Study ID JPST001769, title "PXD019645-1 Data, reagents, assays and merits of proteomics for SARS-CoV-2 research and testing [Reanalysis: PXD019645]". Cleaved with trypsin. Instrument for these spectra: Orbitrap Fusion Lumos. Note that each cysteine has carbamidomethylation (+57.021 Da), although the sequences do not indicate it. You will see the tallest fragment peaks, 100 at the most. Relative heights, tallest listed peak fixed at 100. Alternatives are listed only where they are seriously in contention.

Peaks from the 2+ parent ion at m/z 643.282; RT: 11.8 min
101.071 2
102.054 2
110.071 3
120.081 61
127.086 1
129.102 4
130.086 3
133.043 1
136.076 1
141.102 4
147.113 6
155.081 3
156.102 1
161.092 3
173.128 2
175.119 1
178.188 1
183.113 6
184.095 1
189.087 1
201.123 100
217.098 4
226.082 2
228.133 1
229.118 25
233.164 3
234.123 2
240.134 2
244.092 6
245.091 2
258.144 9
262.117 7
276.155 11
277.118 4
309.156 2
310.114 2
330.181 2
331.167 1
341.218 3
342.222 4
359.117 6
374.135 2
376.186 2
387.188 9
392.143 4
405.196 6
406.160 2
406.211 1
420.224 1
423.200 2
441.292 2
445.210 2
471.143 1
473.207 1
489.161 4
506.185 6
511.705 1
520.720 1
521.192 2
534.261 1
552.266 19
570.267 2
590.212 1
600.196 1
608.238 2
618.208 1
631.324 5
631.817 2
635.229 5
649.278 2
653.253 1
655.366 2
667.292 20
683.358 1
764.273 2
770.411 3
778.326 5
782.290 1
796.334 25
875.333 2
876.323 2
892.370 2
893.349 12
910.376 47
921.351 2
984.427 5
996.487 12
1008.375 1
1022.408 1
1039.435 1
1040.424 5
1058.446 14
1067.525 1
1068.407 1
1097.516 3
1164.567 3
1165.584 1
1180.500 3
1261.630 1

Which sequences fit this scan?
DLFNEDFEEK (0.99)

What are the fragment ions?
102.054 [imm. E] | 120.081 [imm. F] | 129.102 [y1-H2O] | 130.086 [y1-NH3] | 147.113 [y1] | 201.123 [a2] | 226.082 [internal-NE-H2O] | 229.118 [b2] | 234.123 [internal-FN-CO] | 244.092 [internal-NE] | 258.144 [y2-H2O] | 262.117 [internal-FN] | 276.155 [y2] | 277.118 [internal-FE] | 359.117 [internal-NED] | 374.135 [internal-EDF-H2O] | 376.186 [b3] | 387.188 [y3-H2O] | 392.143 [internal-EDF] | 405.196 [y3] | 406.160 [internal-FEE] | 506.185 [internal-FNED] | 552.266 [y4] | 649.278 [y5-H2O] | 667.292 [y5] | 778.326 [y6-H2O] | 796.334 [y6] | 892.370 [y7-H2O] | 893.349 [y7-NH3] | 910.376 [y7] | 1039.435 [y8-H2O] | 1040.424 [y8-NH3]

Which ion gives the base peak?
m/z 201.123 = a2; the first 2 residues (DL), charge 1+, minus CO.

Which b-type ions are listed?
b2 and b3.